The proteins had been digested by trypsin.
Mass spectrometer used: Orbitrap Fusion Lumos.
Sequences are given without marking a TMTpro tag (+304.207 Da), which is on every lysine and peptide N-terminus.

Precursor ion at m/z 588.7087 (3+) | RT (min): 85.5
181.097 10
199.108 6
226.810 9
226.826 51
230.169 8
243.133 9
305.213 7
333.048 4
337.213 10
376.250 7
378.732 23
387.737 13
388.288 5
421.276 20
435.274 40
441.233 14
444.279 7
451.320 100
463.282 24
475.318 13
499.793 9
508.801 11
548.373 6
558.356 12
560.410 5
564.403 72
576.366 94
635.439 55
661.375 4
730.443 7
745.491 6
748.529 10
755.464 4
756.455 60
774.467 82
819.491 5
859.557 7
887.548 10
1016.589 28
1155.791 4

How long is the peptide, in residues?
The peptide is 11 residues long.

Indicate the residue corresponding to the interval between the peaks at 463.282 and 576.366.
A gap of 113.084 fits leucine or isoleucine (L/I), residue mass 113.084.

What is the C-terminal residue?
K, that is, lysine.

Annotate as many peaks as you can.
{"internal-PT-H2O": 181.097, "internal-PT": 199.108, "internal-IE": 243.133, "whole tag": 305.213, "b_1": 376.250, "internal-PTIE": 441.233, "y_1": 451.320, "b_2": 463.282, "a_3": 548.373, "b_3-H2O": 558.356, "y_2": 564.403, "b_3": 576.366, "y_3": 635.439, "y_4": 748.529, "b_5-H2O": 756.455, "b_5": 774.467, "y_5-H2O": 859.557, "b_6": 887.548, "b_7": 1016.589}

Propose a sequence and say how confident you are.
ASLPTIELALK
Confidence: 0.99

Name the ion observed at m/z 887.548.
It is b_6 at m/z 887.548: the first 6 residues (ASLPTI), charge 1+.

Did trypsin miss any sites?
None were missed.

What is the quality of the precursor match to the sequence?
m/z calculated: 588.7091. Resulting error: -0.6 ppm.

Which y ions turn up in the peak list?
y1, y2, y3 and y4.